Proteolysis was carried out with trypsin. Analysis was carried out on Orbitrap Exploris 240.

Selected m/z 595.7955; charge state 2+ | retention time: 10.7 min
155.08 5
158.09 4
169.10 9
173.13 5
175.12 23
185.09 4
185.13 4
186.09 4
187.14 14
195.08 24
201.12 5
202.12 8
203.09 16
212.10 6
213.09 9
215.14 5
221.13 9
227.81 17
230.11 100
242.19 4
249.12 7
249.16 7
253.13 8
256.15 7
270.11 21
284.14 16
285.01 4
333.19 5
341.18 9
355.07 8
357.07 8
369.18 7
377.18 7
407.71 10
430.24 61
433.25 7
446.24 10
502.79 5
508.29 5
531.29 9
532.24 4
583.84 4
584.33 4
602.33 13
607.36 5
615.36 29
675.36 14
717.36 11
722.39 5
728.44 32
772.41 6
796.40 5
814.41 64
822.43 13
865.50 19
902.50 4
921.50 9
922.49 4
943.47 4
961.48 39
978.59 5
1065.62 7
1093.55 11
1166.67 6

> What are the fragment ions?
mz,ion
333.19,y_2 +WK
430.24,y_3 +P
531.29,y_4 +T
602.33,y_5 +A
717.36,y_6 +D
814.41,y_7 +P
407.71,y_7(2+)
961.48,y_8 +F
230.11,b_2 +TQ
377.18,b_3 +F
796.40,y_7-18
943.47,y_8-18
212.10,b_2-18
213.09,b_2-17
202.12,a_2
256.15,internal PW-28
284.14,internal PW

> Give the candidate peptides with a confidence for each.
{"TQFPDATPWK": "secure"}
Looks chimeric with: KLTFETSLHLGNGIVR, charge 3, m/z 595.67; its peaks: y_1 175.12, b_2 242.19, y_6 615.36, y_7 728.44, y_8 865.50, y_9 978.59, y_10 1065.62